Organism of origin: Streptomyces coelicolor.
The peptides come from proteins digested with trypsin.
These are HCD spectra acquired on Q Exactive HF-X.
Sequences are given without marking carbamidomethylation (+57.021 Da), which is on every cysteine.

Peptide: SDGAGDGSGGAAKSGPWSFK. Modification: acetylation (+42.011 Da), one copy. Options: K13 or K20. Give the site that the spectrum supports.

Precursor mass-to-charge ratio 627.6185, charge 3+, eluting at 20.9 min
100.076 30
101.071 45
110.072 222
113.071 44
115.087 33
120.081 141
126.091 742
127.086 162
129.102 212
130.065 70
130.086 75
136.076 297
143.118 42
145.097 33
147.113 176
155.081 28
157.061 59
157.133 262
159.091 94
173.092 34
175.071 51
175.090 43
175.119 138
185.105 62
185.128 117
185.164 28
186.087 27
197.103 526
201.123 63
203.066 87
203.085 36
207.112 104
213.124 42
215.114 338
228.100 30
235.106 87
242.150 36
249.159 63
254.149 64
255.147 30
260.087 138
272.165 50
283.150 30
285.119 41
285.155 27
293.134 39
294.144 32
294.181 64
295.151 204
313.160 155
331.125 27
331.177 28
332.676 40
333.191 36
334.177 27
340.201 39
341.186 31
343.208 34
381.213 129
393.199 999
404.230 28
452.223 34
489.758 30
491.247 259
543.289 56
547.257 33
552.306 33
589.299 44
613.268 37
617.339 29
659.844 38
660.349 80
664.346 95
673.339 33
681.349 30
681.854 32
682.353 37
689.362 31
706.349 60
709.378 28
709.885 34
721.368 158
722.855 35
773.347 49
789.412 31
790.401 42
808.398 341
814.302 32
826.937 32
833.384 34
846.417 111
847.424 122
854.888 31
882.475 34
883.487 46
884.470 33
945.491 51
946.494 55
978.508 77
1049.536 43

The assignment to K13 agrees with y(1) at 147.113, y(6) at 721.368 and y(7) at 808.398, while the assignment to K20 does not. Position of the modification: K13. Written out: SDGAGDGSGGAAK[+42.0106]SGPWSFK.

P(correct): 0.99
Annotation:
- Imm-F, 120.081
- Imm-K(ac)-NH3, 126.091
- y(1)-H2O, 129.102
- y(1)-NH3, 130.086
- Imm-K(ac), 143.118
- y(1), 147.113
- Imm-W, 159.091
- a(2), 175.071
- internal GAG, 186.087
- b(2), 203.066
- b(3), 260.087
- y(2), 294.181
- b(4), 331.125
- y(5)(2+), 332.676
- y(3), 381.213
- y(8)(2+), 489.758
- y(11)(2+), 589.299
- y(5), 664.346
- y(6), 721.368
- y(7), 808.398
- b(11)-H2O, 814.302
- y(8), 978.508
- y(9), 1049.536